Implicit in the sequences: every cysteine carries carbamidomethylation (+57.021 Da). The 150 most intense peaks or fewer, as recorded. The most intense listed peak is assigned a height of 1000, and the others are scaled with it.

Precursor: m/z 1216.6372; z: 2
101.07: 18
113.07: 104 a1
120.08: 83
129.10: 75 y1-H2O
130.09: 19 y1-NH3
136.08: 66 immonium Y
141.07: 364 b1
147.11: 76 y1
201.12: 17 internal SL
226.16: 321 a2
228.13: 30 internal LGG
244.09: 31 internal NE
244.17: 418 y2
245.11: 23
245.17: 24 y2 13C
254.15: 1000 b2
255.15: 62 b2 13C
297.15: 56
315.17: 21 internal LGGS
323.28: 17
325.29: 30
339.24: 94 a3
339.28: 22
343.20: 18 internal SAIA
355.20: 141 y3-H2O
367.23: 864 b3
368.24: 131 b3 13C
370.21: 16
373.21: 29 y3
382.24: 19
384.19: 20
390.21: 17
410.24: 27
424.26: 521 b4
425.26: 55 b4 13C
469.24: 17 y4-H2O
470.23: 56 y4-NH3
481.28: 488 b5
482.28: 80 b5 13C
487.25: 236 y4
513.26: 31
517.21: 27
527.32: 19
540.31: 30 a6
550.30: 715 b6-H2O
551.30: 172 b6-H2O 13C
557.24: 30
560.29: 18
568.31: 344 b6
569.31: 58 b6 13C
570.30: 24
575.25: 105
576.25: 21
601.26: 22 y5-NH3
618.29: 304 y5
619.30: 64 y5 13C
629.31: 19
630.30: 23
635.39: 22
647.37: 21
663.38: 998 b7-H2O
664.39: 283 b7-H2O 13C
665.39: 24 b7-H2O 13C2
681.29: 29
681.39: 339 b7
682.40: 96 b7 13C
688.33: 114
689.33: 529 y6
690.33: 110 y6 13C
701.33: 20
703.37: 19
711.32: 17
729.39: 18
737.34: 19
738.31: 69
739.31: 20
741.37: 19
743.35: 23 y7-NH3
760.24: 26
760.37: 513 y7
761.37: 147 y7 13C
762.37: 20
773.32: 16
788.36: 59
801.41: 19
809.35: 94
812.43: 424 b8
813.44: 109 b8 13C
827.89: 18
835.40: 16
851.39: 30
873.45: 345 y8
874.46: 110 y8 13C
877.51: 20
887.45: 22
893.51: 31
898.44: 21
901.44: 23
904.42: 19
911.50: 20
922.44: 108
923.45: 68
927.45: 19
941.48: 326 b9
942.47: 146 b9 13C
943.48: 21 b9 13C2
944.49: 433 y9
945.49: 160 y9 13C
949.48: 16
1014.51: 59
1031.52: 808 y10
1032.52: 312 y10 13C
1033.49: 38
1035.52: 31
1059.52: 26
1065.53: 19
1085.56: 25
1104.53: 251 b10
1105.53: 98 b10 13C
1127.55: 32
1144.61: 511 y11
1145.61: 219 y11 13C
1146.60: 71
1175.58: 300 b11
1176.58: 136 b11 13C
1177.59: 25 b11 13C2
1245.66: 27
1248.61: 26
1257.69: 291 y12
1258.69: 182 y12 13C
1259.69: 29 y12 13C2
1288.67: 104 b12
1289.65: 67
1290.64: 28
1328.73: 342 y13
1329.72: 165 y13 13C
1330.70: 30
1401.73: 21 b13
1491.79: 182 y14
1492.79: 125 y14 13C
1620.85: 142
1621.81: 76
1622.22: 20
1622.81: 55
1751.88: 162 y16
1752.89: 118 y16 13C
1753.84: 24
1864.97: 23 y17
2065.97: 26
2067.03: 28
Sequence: (+43.01)-PLLGGSLMEYAILSAIAAMNEPK
Probability: 0.99
Chemical formula: C108H178N26O33S2; Monoisotopic mass: 2431.2491 Da; Mass error: +4.4 ppm; Share of listed intensity explained: 87%; From protein: Heterochromatin protein 1-binding protein 3 (HP1BP3, Q5SSJ5); Species: Homo sapiens; Order taken from the database: none

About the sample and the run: The sample analysed here came from Homo sapiens. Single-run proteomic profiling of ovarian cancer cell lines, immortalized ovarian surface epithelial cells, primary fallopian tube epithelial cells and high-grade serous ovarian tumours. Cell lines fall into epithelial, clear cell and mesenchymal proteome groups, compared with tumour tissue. Experimental condition: material: cell line; strain: SNU119. Cleaved with trypsin. Acquired with HCD fragmentation.